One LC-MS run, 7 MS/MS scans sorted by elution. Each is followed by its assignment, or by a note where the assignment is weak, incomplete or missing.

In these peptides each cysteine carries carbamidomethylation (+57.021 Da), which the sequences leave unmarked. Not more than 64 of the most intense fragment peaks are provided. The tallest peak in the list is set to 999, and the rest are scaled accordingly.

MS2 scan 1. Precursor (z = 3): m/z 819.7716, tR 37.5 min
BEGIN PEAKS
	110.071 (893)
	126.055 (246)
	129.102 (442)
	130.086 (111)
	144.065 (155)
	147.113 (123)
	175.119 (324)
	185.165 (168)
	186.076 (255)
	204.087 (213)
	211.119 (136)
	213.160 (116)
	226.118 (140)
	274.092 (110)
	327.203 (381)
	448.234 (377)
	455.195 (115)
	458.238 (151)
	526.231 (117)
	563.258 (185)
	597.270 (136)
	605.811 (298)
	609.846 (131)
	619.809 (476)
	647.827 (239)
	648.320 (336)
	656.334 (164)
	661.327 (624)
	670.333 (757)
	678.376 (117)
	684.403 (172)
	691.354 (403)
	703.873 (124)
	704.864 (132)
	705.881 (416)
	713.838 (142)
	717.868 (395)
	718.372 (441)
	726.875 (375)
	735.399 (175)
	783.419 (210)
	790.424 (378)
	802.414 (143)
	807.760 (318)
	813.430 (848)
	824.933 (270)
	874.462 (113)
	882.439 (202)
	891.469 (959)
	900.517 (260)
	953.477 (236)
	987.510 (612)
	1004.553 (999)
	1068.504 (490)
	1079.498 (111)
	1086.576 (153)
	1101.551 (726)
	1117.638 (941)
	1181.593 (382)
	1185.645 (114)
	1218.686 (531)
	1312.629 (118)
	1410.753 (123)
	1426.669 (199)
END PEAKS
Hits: {"ARTEIISTDNHTLLTVKDCIR via the M+1 peak": "confident, 99%"}
Mods: only the fixed ones
Neutral mass: 2456.293 Da (M+1 peak)
Order not fixed by the main ion series: A1-E4, S7-D9, C19-I20
What each peak is:
BEGIN PEAKS
	110.071 (893) imm. H
	126.055 (246) unknown
	129.102 (442) unknown
	130.086 (111) unknown
	144.065 (155) unknown
	147.113 (123) unknown
	175.119 (324) y1
	185.165 (168) unknown
	186.076 (255) unknown
	204.087 (213) unknown
	211.119 (136) b2-NH3
	213.160 (116) unknown
	226.118 (140) unknown
	274.092 (110) unknown
	327.203 (381) unknown
	448.234 (377) y3
	455.195 (115) unknown
	458.238 (151) b4
	526.231 (117) unknown
	563.258 (185) y4
	597.270 (136) unknown
	605.811 (298) unknown
	609.846 (131) y10++
	619.809 (476) b11++
	647.827 (239) unknown
	648.320 (336) unknown
	656.334 (164) unknown
	661.327 (624) b12-H2O++
	670.333 (757) b12++
	678.376 (117) y11++
	684.403 (172) b6
	691.354 (403) y5
	703.873 (124) unknown
	704.864 (132) unknown
	705.881 (416) unknown
	713.838 (142) unknown
	717.868 (395) b13-H2O++
	718.372 (441) b13-H2O++ 13C
	726.875 (375) b13++
	735.399 (175) y12++
	783.419 (210) b14++
	790.424 (378) y6
	802.414 (143) unknown
	807.760 (318) unknown
	813.430 (848) precursor-H2O+++
	824.933 (270) b15-H2O++
	874.462 (113) unknown
	882.439 (202) unknown
	891.469 (959) y7
	900.517 (260) unknown
	953.477 (236) unknown
	987.510 (612) b9
	1004.553 (999) y8
	1068.504 (490) unknown
	1079.498 (111) unknown
	1086.576 (153) unknown
	1101.551 (726) b10
	1117.638 (941) y9
	1181.593 (382) unknown
	1185.645 (114) unknown
	1218.686 (531) y10
	1312.629 (118) unknown
	1410.753 (123) unknown
	1426.669 (199) unknown
END PEAKS

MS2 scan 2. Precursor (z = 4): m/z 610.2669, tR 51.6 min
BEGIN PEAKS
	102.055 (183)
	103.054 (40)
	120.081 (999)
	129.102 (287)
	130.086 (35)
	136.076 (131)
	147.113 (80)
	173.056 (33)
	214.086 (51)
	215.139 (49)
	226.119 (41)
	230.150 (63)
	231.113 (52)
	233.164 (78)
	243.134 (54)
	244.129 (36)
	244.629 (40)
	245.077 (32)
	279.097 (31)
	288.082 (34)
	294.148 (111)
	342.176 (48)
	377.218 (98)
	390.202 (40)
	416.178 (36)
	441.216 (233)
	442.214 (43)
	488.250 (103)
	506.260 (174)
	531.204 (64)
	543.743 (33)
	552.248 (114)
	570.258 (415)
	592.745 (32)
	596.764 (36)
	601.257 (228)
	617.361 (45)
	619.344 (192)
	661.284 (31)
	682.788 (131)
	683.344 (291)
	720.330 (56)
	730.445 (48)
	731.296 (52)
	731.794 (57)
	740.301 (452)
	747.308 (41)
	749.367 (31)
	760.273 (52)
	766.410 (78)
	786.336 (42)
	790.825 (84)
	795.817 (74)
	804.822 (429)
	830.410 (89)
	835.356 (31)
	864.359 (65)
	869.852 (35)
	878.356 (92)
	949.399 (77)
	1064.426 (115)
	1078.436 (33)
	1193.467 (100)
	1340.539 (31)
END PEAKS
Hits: {"DGDKN[Deamidated]NDGRIDYDEFLEFM[Oxidation]K": "fairly confident, 90%", "DGDKNN[Deamidated]DGRIDYDEFLEFM[Oxidation]K": "doubtful, 10%"}
Mods: deamidation on N5 and oxidation on M19
Neutral mass: 2437.038 Da
Order not fixed by the main ion series: D1-G2, N6-D7, G8-I10
What each peak is (best match):
BEGIN PEAKS
	102.055 (183) imm. E
	103.054 (40) unknown
	120.081 (999) imm. F
	129.102 (287) y1-H2O
	130.086 (35) y1-NH3
	136.076 (131) imm. Y
	147.113 (80) y1
	173.056 (33) b2
	214.086 (51) unknown
	215.139 (49) internal LE-CO
	226.119 (41) unknown
	230.150 (63) y2-CH4SO
	231.113 (52) unknown
	233.164 (78) unknown
	243.134 (54) internal LE
	244.129 (36) internal DK
	244.629 (40) unknown
	245.077 (32) internal DE
	279.097 (31) internal DY
	288.082 (34) b3
	294.148 (111) y2
	342.176 (48) y5++
	377.218 (98) y3-CH4SO
	390.202 (40) internal EFL
	416.178 (36) b4
	441.216 (233) y3
	442.214 (43) unknown
	488.250 (103) unknown
	506.260 (174) y4-CH4SO
	531.204 (64) b5
	543.743 (33) b10++
	552.248 (114) y4-H2O
	570.258 (415) y4
	592.745 (32) b11-NH3++
	596.764 (36) unknown
	601.257 (228) b11++
	617.361 (45) unknown
	619.344 (192) y5-CH4SO
	661.284 (31) unknown
	682.788 (131) b12++
	683.344 (291) y5
	720.330 (56) unknown
	730.445 (48) unknown
	731.296 (52) b13-H2O++
	731.794 (57) b13-NH3++
	740.301 (452) b13++
	747.308 (41) unknown
	749.367 (31) unknown
	760.273 (52) b7
	766.410 (78) y6-CH4SO
	786.336 (42) unknown
	790.825 (84) unknown
	795.817 (74) b14-H2O++
	804.822 (429) b14++
	830.410 (89) y6
	835.356 (31) unknown
	864.359 (65) unknown
	869.852 (35) b15-NH3++
	878.356 (92) b15++
	949.399 (77) unknown
	1064.426 (115) unknown
	1078.436 (33) unknown
	1193.467 (100) unknown
	1340.539 (31) unknown
END PEAKS

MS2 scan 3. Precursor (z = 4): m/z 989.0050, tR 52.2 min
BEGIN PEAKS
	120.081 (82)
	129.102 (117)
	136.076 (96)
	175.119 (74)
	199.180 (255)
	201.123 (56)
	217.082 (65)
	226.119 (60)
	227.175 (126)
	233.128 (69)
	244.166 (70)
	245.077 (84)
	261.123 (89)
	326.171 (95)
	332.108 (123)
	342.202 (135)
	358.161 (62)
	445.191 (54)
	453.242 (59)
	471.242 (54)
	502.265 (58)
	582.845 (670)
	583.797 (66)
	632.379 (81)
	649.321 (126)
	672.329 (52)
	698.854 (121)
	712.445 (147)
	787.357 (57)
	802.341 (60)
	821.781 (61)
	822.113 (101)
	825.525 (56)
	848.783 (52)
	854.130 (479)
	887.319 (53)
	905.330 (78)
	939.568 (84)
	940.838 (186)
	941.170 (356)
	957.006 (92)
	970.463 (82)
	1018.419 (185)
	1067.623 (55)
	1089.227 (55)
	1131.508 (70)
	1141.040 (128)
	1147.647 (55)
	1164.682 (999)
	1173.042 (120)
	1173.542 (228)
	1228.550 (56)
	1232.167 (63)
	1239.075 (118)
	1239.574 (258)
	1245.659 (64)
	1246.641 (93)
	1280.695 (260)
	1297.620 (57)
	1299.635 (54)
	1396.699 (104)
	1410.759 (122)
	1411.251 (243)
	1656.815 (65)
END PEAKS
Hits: {"ILDESEDTDLPYPPPQREANIYMVPQNIKPALQR via the M+2 peak": "confident, 99%"}
Mods: none
Neutral mass: 3951.991 Da (M+2 peak)
Order not fixed by the main ion series: S5-D7, T8-D9, P14-N20, I21-M23, K29-Q33
What each peak is:
BEGIN PEAKS
	120.081 (82) unknown
	129.102 (117) unknown
	136.076 (96) imm. Y
	175.119 (74) y1
	199.180 (255) a2
	201.123 (56) unknown
	217.082 (65) internal ES
	226.119 (60) internal PQ
	227.175 (126) b2
	233.128 (69) internal PY-CO
	244.166 (70) unknown
	245.077 (84) internal DE
	261.123 (89) internal PY
	326.171 (95) internal DLP
	332.108 (123) internal DES
	342.202 (135) b3
	358.161 (62) internal LDE
	445.191 (54) internal LDES
	453.242 (59) internal PQNI
	471.242 (54) b4
	502.265 (58) unknown
	582.845 (670) y10++
	583.797 (66) unknown
	632.379 (81) y11++
	649.321 (126) unknown
	672.329 (52) unknown
	698.854 (121) unknown
	712.445 (147) y6
	787.357 (57) unknown
	802.341 (60) b7
	821.781 (61) y21+++
	822.113 (101) y21+++ 13C
	825.525 (56) y7
	848.783 (52) unknown
	854.130 (479) y22+++
	887.319 (53) unknown
	905.330 (78) unknown
	939.568 (84) y8
	940.838 (186) y24+++
	941.170 (356) y24+++ 13C
	957.006 (92) unknown
	970.463 (82) unknown
	1018.419 (185) b9
	1067.623 (55) y9
	1089.227 (55) unknown
	1131.508 (70) b10
	1141.040 (128) b20++
	1147.647 (55) y10-NH3
	1164.682 (999) y10
	1173.042 (120) unknown
	1173.542 (228) unknown
	1228.550 (56) b11
	1232.167 (63) y21++
	1239.075 (118) unknown
	1239.574 (258) unknown
	1245.659 (64) unknown
	1246.641 (93) unknown
	1280.695 (260) y22++
	1297.620 (57) unknown
	1299.635 (54) unknown
	1396.699 (104) unknown
	1410.759 (122) y24++
	1411.251 (243) y24++ 13C
	1656.815 (65) unknown
END PEAKS

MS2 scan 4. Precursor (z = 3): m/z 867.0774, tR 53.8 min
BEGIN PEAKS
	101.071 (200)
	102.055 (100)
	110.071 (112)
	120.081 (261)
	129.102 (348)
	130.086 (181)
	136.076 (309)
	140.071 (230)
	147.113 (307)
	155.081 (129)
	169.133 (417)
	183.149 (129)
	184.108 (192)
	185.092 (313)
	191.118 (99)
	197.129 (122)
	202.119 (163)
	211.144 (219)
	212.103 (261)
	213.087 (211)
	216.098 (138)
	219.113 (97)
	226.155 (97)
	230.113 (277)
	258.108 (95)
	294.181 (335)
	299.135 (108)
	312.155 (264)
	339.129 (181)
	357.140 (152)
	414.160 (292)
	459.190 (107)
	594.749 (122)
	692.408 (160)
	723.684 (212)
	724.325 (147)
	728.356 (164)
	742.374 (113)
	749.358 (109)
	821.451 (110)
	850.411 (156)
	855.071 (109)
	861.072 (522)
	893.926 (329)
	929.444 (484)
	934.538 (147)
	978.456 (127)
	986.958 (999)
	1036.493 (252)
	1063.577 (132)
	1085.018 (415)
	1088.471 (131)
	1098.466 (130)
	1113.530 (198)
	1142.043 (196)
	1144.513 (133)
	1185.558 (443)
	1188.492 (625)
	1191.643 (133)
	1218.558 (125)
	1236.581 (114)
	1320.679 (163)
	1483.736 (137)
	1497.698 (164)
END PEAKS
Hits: {"QTSGGPVDASSEYQ[Deamidated]QELERELFK": "fairly confident, 90%", "QTSGGPVDASSEYQQ[Deamidated]ELERELFK": "doubtful, 5%"}
Mods: deamidation on Q14
Neutral mass: 2598.210 Da
Order not fixed by the main ion series: Q1-T2, S11-E12, R19-L21
What each peak is (best match):
BEGIN PEAKS
	101.071 (200) a1
	102.055 (100) imm. E
	110.071 (112) unknown
	120.081 (261) imm. F
	129.102 (348) y1-H2O
	130.086 (181) y1-NH3
	136.076 (309) imm. Y
	140.071 (230) unknown
	147.113 (307) y1
	155.081 (129) internal GP
	169.133 (417) internal PV-CO
	183.149 (129) unknown
	184.108 (192) unknown
	185.092 (313) unknown
	191.118 (99) unknown
	197.129 (122) internal PV
	202.119 (163) a2
	211.144 (219) unknown
	212.103 (261) b2-H2O
	213.087 (211) b2-NH3
	216.098 (138) unknown
	219.113 (97) unknown
	226.155 (97) unknown
	230.113 (277) b2
	258.108 (95) internal Q[Deamidated]Q
	294.181 (335) y2
	299.135 (108) b3-H2O
	312.155 (264) internal PVD
	339.129 (181) unknown
	357.140 (152) b4-NH3
	414.160 (292) b5-NH3
	459.190 (107) unknown
	594.749 (122) unknown
	692.408 (160) y5
	723.684 (212) unknown
	724.325 (147) b8-H2O
	728.356 (164) unknown
	742.374 (113) y11++
	749.358 (109) unknown
	821.451 (110) y6
	850.411 (156) y13++
	855.071 (109) unknown
	861.072 (522) precursor-H2O+++
	893.926 (329) y14++
	929.444 (484) y15++
	934.538 (147) y7
	978.456 (127) unknown
	986.958 (999) y16++
	1036.493 (252) y17++
	1063.577 (132) y8
	1085.018 (415) y18++
	1088.471 (131) b20-NH3++
	1098.466 (130) b12-H2O
	1113.530 (198) y19++
	1142.043 (196) y20++
	1144.513 (133) b21-H2O++
	1185.558 (443) y21++
	1188.492 (625) unknown
	1191.643 (133) y9
	1218.558 (125) unknown
	1236.581 (114) unknown
	1320.679 (163) y10
	1483.736 (137) y11
	1497.698 (164) unknown
END PEAKS

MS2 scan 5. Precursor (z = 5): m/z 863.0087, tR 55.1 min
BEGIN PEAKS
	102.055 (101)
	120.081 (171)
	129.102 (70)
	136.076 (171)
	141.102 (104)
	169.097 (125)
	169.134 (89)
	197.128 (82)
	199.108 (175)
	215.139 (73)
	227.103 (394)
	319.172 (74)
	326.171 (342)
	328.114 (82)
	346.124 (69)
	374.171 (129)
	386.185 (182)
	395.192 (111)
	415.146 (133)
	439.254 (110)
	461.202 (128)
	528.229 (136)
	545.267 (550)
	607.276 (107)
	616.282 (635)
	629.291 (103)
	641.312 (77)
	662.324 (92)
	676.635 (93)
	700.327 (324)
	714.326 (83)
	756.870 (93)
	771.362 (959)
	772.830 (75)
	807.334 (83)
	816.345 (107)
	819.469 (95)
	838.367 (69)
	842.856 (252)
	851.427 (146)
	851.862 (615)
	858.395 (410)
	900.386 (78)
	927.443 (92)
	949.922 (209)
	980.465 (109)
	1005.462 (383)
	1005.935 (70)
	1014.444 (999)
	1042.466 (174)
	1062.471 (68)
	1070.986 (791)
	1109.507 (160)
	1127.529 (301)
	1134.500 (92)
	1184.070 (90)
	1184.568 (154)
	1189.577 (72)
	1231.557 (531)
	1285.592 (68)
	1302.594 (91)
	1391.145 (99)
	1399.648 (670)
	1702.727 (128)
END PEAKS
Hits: {"YRLHDNQN[Deamidated]GWSGDSAPVELILSDETLPAPEFSPEPESGR": "fairly confident, 95%"}
Mods: deamidation on N8
Neutral mass: 4310.007 Da
Order not fixed by the main ion series: Y1-Q7, G9-D13, S22-T25, P33-E34, P35-E36, S37-R39
What each peak is:
BEGIN PEAKS
	102.055 (101) imm. E
	120.081 (171) imm. F
	129.102 (70) unknown
	136.076 (171) imm. Y
	141.102 (104) internal AP-CO
	169.097 (125) internal AP
	169.134 (89) internal PV-CO
	197.128 (82) internal PV
	199.108 (175) internal PE-CO
	215.139 (73) internal TL
	227.103 (394) internal PE
	319.172 (74) y3
	326.171 (342) internal PVE
	328.114 (82) internal DET-H2O
	346.124 (69) internal DET
	374.171 (129) internal PEF
	386.185 (182) y7++
	395.192 (111) internal PAPE
	415.146 (133) unknown
	439.254 (110) internal PVEL
	461.202 (128) internal PEFS
	528.229 (136) unknown
	545.267 (550) y5
	607.276 (107) y11-H2O++
	616.282 (635) y11++
	629.291 (103) internal PAPEFS
	641.312 (77) unknown
	662.324 (92) unknown
	676.635 (93) b18+++
	700.327 (324) y13++
	714.326 (83) b19+++
	756.870 (93) y14++
	771.362 (959) y7
	772.830 (75) b13++
	807.334 (83) b14-H2O++
	816.345 (107) b14++
	819.469 (95) unknown
	838.367 (69) unknown
	842.856 (252) b15-H2O++
	851.427 (146) unknown
	851.862 (615) b15++
	858.395 (410) y8
	900.386 (78) b16++
	927.443 (92) b7
	949.922 (209) b17++
	980.465 (109) unknown
	1005.462 (383) y9
	1005.935 (70) b18-NH3++
	1014.444 (999) b18++
	1042.466 (174) b8
	1062.471 (68) b19-NH3++
	1070.986 (791) b19++
	1109.507 (160) unknown
	1127.529 (301) b20++
	1134.500 (92) y10
	1184.070 (90) b21++
	1184.568 (154) b21++ 13C
	1189.577 (72) unknown
	1231.557 (531) y11
	1285.592 (68) unknown
	1302.594 (91) y12
	1391.145 (99) b25-H2O++
	1399.648 (670) y13
	1702.727 (128) b15
END PEAKS

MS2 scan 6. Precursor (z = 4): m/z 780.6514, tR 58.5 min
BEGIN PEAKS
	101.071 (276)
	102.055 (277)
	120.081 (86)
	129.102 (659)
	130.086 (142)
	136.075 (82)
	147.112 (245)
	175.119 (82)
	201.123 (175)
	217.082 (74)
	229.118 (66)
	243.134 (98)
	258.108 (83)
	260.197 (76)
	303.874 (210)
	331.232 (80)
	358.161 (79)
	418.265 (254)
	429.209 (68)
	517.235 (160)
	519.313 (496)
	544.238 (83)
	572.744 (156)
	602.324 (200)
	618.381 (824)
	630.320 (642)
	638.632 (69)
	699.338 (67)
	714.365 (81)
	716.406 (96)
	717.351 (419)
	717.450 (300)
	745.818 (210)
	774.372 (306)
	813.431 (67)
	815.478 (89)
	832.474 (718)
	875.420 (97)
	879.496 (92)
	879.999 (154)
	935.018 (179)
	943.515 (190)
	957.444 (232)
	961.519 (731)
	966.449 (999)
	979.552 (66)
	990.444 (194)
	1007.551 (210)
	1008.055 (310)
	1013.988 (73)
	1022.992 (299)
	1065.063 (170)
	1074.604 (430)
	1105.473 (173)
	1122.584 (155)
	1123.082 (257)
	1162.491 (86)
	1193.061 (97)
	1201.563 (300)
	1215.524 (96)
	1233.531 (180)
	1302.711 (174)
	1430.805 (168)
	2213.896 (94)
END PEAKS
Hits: {"ERGSSLSGTDDGAQEVVKDILEDVVTSAIK via the M+1 peak": "confident, 99%"}
Mods: none
Neutral mass: 3118.576 Da (M+1 peak)
Order not fixed by the main ion series: E1-S5
What each peak is:
BEGIN PEAKS
	101.071 (276) imm. Q
	102.055 (277) a1
	120.081 (86) unknown
	129.102 (659) y1-H2O
	130.086 (142) y1-NH3
	136.075 (82) unknown
	147.112 (245) y1
	175.119 (82) unknown
	201.123 (175) y4-NH3++
	217.082 (74) internal TD
	229.118 (66) internal EV
	243.134 (98) internal LE
	258.108 (83) internal QE
	260.197 (76) y2
	303.874 (210) unknown
	331.232 (80) y3
	358.161 (79) internal LED
	418.265 (254) y4
	429.209 (68) b9-H2O++
	517.235 (160) b5
	519.313 (496) y5
	544.238 (83) b11-H2O++
	572.744 (156) b12-H2O++
	602.324 (200) a6
	618.381 (824) y6
	630.320 (642) b6
	638.632 (69) unknown
	699.338 (67) b7-H2O
	714.365 (81) unknown
	716.406 (96) unknown
	717.351 (419) b7
	717.450 (300) y7
	745.818 (210) b15++
	774.372 (306) b8
	813.431 (67) unknown
	815.478 (89) unknown
	832.474 (718) y8
	875.420 (97) b9
	879.496 (92) y16++
	879.999 (154) y16++ 13C
	935.018 (179) y17-NH3++
	943.515 (190) unknown
	957.444 (232) b19-H2O++
	961.519 (731) y9
	966.449 (999) b19++
	979.552 (66) unknown
	990.444 (194) b10
	1007.551 (210) y19++
	1008.055 (310) y19++ 13C
	1013.988 (73) b20-H2O++
	1022.992 (299) b20++
	1065.063 (170) y20++
	1074.604 (430) y10
	1105.473 (173) b11
	1122.584 (155) y21++
	1123.082 (257) y21++ 13C
	1162.491 (86) b12
	1193.061 (97) b23-NH3++
	1201.563 (300) b23++
	1215.524 (96) b13-H2O
	1233.531 (180) b13
	1302.711 (174) y12
	1430.805 (168) y13
	2213.896 (94) unknown
END PEAKS

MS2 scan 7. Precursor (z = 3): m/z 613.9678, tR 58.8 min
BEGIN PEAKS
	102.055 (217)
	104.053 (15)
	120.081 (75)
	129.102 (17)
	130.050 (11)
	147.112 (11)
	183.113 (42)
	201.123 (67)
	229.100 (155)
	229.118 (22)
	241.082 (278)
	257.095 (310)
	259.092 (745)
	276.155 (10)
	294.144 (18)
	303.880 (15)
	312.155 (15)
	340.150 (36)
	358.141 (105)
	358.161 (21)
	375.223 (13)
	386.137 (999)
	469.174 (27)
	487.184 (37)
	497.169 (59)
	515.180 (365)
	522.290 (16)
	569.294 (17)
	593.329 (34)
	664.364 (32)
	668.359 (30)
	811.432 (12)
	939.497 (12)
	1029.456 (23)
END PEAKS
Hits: {"EQ[Ammonia-loss]LKAVM[Oxidation]DDFAAFVEK": "leaning, 70%"}
Neutral mass: 1838.882 Da
What each peak is:
BEGIN PEAKS
	102.055 (217) a1
	104.053 (15) imm. M
	120.081 (75) imm. F
	129.102 (17) y1-H2O
	130.050 (11) unknown
	147.112 (11) y1
	183.113 (42) unknown
	201.123 (67) unknown
	229.100 (155) unknown
	229.118 (22) unknown
	241.082 (278) b2
	257.095 (310) unknown
	259.092 (745) unknown
	276.155 (10) y2
	294.144 (18) unknown
	303.880 (15) unknown
	312.155 (15) unknown
	340.150 (36) unknown
	358.141 (105) unknown
	358.161 (21) unknown
	375.223 (13) y3
	386.137 (999) unknown
	469.174 (27) unknown
	487.184 (37) unknown
	497.169 (59) unknown
	515.180 (365) unknown
	522.290 (16) y4
	569.294 (17) unknown
	593.329 (34) y5
	664.364 (32) y6
	668.359 (30) unknown
	811.432 (12) y7
	939.497 (12) unknown
	1029.456 (23) b9
END PEAKS

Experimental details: The sample originates from Homo sapiens. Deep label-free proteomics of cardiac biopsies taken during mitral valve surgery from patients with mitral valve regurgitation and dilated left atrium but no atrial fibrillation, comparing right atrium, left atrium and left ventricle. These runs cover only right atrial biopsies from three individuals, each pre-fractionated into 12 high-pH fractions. The sample: material: right atrium biopsy; clinical group: mitral valve regurgitation; fraction: 10. Enzymatic digestion was performed using trypsin. These are HCD spectra acquired on Q Exactive.